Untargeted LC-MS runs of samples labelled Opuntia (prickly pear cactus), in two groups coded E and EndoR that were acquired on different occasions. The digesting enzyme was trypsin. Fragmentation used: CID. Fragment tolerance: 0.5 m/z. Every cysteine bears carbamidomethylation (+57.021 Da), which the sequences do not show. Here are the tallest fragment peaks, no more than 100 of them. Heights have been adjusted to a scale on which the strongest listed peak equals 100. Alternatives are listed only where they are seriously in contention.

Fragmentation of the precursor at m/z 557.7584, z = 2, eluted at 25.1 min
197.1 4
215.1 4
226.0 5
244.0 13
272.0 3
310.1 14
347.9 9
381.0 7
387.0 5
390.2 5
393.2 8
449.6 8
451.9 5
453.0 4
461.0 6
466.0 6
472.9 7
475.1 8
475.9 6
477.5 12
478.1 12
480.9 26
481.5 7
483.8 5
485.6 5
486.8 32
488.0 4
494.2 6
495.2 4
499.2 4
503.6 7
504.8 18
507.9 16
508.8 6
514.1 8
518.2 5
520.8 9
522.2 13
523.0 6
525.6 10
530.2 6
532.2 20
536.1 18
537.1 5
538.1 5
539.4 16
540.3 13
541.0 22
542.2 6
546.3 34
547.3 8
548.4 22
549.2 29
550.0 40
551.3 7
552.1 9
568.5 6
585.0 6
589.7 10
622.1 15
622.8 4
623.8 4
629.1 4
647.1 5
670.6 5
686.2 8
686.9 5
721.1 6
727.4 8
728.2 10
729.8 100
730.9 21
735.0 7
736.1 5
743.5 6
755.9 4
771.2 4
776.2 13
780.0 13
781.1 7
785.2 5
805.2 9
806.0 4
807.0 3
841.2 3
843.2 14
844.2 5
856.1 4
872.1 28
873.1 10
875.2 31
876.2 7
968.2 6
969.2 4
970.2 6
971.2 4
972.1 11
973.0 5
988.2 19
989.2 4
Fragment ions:
ion	m/z
a3	244.0
y2	310.1
y8^2	486.8
y4	494.2
y9^2	522.2
y6	728.2
b8	805.2
y7	843.2
y7+i	844.2
Suggested sequence: AAEDSM(+15.99)LAYK, probability 99%
PTMs: oxidation on M6
Precursor error: +0.9 ppm
Backbone bonds with an ion: 6 of 9
Neutral mass: 1113.502 Da
Order not fixed by the main ion series: S5-M6, L7-A8, Y9-K10